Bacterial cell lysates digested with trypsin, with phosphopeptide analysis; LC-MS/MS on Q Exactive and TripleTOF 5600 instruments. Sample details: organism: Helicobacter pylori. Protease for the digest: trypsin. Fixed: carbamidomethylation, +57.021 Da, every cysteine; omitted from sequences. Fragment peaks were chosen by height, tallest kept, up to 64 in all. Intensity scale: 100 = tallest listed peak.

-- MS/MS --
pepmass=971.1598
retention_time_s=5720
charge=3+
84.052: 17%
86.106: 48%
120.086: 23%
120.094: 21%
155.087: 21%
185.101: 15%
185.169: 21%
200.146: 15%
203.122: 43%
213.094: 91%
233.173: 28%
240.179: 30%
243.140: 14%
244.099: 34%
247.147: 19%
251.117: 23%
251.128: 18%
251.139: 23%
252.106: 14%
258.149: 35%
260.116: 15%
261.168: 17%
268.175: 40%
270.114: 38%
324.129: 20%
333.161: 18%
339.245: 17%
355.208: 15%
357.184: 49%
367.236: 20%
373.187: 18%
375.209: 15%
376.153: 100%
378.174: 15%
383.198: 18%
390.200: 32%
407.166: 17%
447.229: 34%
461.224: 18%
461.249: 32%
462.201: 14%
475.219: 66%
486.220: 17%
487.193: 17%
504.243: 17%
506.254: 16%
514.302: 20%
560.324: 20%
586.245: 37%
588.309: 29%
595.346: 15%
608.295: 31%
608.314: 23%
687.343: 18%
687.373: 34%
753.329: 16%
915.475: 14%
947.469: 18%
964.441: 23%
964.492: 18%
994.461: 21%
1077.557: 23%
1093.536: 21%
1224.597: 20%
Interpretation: FMQPDYVLVIDPGLVFIENIFANEK (0.90)
Elemental formula: C138H207N29O38S; Monoisotopic mass: 2910.4878 Da; Precursor error: -10.4 ppm; Matched intensity: 20%; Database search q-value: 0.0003; Stretches of unproven order: F1-Q3, D5-L8, I10-V15, E18-I20, N23-K25
Ion assignments:
390.200,y3
461.224,y4
608.295,y5
964.492,y8
1077.557,y9
1224.597,y10
407.166,b3
504.243,b4
994.461,b8
1093.536,b9
258.149,y2-H2O
947.469,y8-NH3
486.220,b4-H2O
487.193,b4-NH3
251.117,a2